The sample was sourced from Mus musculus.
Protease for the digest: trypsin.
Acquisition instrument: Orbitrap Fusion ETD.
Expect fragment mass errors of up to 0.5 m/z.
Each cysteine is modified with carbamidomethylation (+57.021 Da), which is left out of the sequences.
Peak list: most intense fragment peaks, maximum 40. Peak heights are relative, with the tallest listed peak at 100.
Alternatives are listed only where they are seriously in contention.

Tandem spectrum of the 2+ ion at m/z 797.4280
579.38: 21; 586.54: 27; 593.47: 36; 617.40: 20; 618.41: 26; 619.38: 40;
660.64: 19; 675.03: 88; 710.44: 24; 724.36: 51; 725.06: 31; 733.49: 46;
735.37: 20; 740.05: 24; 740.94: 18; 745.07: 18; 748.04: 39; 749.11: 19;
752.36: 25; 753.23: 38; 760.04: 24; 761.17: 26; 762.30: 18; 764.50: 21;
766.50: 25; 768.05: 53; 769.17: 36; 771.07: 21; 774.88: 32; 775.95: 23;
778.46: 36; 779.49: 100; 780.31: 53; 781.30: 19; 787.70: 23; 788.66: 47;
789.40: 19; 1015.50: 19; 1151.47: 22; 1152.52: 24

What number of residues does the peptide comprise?
13 amino acid residues.

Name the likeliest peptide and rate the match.
VHEELRNHGLYVK - 99%

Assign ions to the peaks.
b11++: 675.03
b12++: 724.36
parent-H2O++: 788.66
y12++: 748.04
b10++: 593.47
b6+: 764.50
y5+: 579.38
b8+: 1015.50

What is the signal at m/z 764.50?
m/z 764.50 is identified as b6+, representing the first 6 residues (VHEELR), charge 1+.

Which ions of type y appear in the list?
y5 and y12.

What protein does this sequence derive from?
Neutral alpha-glucosidase AB (Ganab, Q8BHN3), residues 479 to 491.

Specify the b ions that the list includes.
b6, b8, b10, b11 and b12.